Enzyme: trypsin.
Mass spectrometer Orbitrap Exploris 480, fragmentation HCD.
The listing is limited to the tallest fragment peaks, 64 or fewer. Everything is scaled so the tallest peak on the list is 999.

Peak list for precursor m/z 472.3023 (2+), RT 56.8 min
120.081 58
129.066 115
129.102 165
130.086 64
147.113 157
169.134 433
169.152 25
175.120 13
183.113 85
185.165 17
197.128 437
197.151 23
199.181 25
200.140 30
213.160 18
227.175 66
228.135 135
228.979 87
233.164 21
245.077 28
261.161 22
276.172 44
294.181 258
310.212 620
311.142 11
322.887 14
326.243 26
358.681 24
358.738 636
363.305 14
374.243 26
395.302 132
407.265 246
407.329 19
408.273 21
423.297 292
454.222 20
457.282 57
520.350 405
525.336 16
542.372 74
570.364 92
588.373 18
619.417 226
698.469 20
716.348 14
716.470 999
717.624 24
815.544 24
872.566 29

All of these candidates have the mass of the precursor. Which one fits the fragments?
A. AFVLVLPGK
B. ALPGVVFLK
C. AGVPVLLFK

C

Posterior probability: 99%
Fragment matches:
imm(F): 120.08
b(2): 129.07
y(1)-H2O: 129.10
y(1)-NH3: 130.09
y(1): 147.11
int VP-CO: 169.13
int VL-CO: 185.17
int VP: 197.13
int LL-CO: 199.18
a(3): 200.14
int VL: 213.16
int LL: 227.18
b(3): 228.14
int LF-CO: 233.16
int LF: 261.16
y(2)-H2O: 276.17
y(2): 294.18
y(5)++: 310.21
int VLL: 326.24
y(6)++: 358.74
int LLF: 374.24
y(3): 407.27
y(7)++: 408.27
int PVLL: 423.30
y(4): 520.35
int PVLLF: 570.36
y(5): 619.42
y(6): 716.47
y(7): 815.54
y(8): 872.57